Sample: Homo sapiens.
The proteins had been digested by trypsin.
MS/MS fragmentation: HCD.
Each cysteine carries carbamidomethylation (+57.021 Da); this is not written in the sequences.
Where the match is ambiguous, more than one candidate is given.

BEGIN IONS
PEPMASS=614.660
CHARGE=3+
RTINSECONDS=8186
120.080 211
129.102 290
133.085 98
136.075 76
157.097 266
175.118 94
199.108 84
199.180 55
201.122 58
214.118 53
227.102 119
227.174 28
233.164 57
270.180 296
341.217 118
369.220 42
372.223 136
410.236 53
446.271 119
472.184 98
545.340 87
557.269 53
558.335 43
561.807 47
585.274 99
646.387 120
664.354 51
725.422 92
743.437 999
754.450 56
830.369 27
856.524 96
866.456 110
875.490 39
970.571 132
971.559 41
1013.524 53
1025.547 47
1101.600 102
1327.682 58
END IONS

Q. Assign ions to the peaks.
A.
- y1 +R, 175.12
- y4 +SAL, 446.27
- y5 +V, 545.34
- y6 +T, 646.39
- y7 +P, 743.44
- y7++, 372.22
- y8 +L, 856.52
- y9 +N, 970.57
- y10 +M, 1101.60
- y12++ +PE, 664.35
- b1 +(+43.01)-I, 157.10
- b2 +I, 270.18
- b3 +A, 341.22
- y7-H2O, 725.42
- b4-H2O, 410.24
- a1, 129.10
- int PT, 199.11
- int TV, 201.12
- int PE, 227.10
- int PEMN, 472.18

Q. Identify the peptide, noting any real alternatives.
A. (+43.01)-IIASSPEMNLPTVSALR
Reliability: 0.99

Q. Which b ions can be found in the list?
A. b1, b2 and b3.

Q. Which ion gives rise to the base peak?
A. Ion: y7. m/z: 743.437. Corresponds to the last 7 residues (PTVSALR), charge 1+.

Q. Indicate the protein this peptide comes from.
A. Pyrroline-5-carboxylate reductase 2 (PYCR2, Q96C36), residues 30 to 46.